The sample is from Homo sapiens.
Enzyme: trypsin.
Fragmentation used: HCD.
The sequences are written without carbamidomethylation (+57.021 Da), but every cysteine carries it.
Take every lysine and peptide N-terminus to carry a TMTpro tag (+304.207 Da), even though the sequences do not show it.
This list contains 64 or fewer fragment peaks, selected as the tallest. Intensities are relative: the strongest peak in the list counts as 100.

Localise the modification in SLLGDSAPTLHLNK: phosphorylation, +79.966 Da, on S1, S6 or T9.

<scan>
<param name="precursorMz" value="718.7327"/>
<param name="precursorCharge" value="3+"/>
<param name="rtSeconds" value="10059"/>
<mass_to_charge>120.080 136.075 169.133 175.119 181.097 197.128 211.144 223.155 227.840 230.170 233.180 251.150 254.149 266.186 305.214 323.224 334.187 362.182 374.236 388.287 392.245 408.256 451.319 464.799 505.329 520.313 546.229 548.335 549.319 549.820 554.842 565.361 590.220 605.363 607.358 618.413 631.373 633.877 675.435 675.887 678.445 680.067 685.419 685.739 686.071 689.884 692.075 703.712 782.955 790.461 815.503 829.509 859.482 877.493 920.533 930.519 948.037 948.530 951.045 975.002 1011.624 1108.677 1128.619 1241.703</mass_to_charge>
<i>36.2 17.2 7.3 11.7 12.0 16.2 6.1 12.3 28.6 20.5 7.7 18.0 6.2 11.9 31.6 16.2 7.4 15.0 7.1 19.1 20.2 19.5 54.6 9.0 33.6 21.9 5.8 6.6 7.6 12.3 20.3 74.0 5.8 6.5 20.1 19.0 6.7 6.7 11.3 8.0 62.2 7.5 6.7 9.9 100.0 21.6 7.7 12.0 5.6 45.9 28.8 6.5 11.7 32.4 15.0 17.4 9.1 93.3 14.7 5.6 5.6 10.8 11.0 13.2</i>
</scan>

b6 at 877.493 and b7 at 948.530: consistent with T9, not with S6. With the modification on T9 there is a fit to b2 at 505.329, b5 at 790.461 and b7 at 948.530; with it on S1 there is not. Modified at T9: SLLGDSAPT(ph)LHLNK.

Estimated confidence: 0.99
Labelled peaks:
ion	m/z
y1	451.319
y2	565.361
y3	678.445
y4	815.503
y4 2+	408.256
y5 2+	464.799
b1	392.245
b2	505.329
b3	618.413
b4	675.435
b5	790.461
b6	877.493
b7	948.530
y2-NH3	548.335
y6-H3PO4	1011.624
y7-H3PO4	1108.677
y7-H3PO4 2+	554.842
y9-H3PO4 2+	633.877
b6-H2O	859.482
b7-H2O	930.519
b9-H3PO4	1128.619
b10-H3PO4	1241.703
b11-H3PO4 2+	689.884
a7	920.533
prec-H3PO4 3+	686.071
int. LH-CO	223.155
int. LH	251.150
cleaved tag	305.214